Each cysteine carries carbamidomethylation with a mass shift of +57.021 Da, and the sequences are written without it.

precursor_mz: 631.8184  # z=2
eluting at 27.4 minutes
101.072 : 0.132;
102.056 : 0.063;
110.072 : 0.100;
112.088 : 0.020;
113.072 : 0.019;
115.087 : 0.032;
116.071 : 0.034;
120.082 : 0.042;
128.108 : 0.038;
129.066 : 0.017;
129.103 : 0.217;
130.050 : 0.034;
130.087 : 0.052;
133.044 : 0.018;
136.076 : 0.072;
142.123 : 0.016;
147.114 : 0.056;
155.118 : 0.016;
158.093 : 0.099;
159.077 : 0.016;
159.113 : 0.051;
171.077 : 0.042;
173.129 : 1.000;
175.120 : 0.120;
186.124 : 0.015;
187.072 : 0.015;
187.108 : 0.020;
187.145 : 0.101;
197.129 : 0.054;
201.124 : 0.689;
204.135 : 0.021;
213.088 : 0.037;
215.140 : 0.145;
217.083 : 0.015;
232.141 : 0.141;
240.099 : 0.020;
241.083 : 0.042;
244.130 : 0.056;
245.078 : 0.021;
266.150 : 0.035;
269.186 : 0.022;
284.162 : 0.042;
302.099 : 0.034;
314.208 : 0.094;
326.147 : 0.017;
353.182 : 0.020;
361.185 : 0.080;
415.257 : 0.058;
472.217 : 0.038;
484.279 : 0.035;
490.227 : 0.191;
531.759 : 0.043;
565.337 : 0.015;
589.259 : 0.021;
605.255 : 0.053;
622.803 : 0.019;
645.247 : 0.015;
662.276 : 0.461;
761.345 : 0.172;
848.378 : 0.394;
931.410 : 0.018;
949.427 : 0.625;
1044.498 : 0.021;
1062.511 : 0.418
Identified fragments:
a_2 173.129
b_2 201.124
y_9 949.427
y_6 662.276
y_10 1062.511
y_8 848.378
y_4 490.227
y_7 761.345
int IT 215.140
y_2 232.141
y_1 175.120
int IT-CO 187.145
y_1-NH3 158.093
b_3 314.208
y_3 361.185
imm E 102.056
b_4 415.257
int SVG 244.130
int IT-H2O 197.129
y_5 605.255
int SV-CO 159.113
y_10^2 531.759
y_4-H2O 472.217
b_5-H2O 484.279
int GDE 302.099
int DE 245.078
y_10-H2O 1044.498
imm R-NH3 112.088
int SV 187.108
y_9-H2O 931.410
int EG-CO 159.077
int EG 187.072
y_6-NH3 645.247
int DE-CO 217.083
Proposed peptide: TVITSVGDEEGR - confident
Mods: none
Formula: C51H87N15O22
Monoisotopic mass: 1261.6150 Da
Share of listed intensity explained: 81%
Protein: Dickkopf-related protein 3 (DKK3, Q9UBP4)

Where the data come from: The sample was sourced from Homo sapiens. Conditions of this sample: material: cerebrospinal fluid; extract: strong anion exchange eluate, 0.4 M NaCl, chondroitinase ABC; method: Q Exactive, HCD. The peptide ions were fragmented by HCD.